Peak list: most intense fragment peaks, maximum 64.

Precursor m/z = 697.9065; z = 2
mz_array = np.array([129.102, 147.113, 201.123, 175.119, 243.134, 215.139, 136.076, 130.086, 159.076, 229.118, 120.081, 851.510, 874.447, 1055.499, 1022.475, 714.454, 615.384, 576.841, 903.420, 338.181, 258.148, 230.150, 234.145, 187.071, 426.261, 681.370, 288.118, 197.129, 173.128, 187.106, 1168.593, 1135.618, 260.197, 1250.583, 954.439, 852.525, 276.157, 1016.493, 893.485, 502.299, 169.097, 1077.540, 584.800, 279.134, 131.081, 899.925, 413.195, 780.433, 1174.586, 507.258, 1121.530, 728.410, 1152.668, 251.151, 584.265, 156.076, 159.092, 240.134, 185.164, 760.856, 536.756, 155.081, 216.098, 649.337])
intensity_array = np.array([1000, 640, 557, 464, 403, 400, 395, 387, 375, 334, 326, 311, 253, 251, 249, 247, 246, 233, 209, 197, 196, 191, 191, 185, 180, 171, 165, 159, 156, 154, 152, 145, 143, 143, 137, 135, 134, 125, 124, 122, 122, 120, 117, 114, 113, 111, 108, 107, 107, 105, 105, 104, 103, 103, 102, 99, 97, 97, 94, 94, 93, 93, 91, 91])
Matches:
1. LETSLHVLNQIK, 0.99
Modified residues: none
Precursor error: +4.0 ppm
Bonds covered: 7 of 11
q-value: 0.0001
Source protein: Nesprin-2 (SYNE2, Q8WXH0)
Position in protein: 3158-3169
Taxon: Homo sapiens
Order taken from the database: L1-E2, T3-L5, N9-Q10
Identified fragments: 129.10 y1-H2O, 130.09 y1-NH3, 147.11 y1, 215.14 a2, 243.13 b2, 260.20 y2, 338.18 int. SLH, 426.26 y7^2+, 502.30 y4, 576.84 y10^2+, 615.38 y5, 681.37 b6, 714.45 y6, 780.43 b7, 851.51 y7, 1135.62 b10, 1152.67 y10

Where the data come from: Biological source: Homo sapiens. Sample details: strain: HBMEC (human brain microvascular endothelial cells). Cleaved with trypsin. Fragment spectra were generated by HCD and measured on Q Exactive HF.